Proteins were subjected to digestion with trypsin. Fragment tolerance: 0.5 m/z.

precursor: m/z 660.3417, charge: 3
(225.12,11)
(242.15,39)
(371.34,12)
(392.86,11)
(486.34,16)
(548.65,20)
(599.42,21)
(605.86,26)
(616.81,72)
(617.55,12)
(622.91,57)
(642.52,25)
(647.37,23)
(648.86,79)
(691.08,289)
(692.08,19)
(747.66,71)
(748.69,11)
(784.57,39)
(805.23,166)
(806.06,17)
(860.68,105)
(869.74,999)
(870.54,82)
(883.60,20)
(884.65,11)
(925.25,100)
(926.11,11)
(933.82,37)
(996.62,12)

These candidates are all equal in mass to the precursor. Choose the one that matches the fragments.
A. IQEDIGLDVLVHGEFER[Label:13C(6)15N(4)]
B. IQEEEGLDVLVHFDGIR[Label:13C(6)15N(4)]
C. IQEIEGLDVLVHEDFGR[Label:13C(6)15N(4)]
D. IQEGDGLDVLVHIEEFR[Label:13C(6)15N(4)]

Chosen: A (IQEDIGLDVLVHGEFER[Label:13C(6)15N(4)]). Ion matches (b and y): 16 for A, 7 for B, 6 for C and 5 for D.

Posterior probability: 0.99
Fragment ions: 242.15 [b2], 371.34 [b3], 486.34 [b4], 599.42 [b5], 605.86 [y10++], 622.91 [y16+++], 647.37 [y5], 691.08 [y12++], 747.66 [y13++], 784.57 [y6], 805.23 [y14++], 860.68 [y15-H2O++], 869.74 [y15++], 925.25 [y16-NH3++], 933.82 [y16++], 996.62 [y8]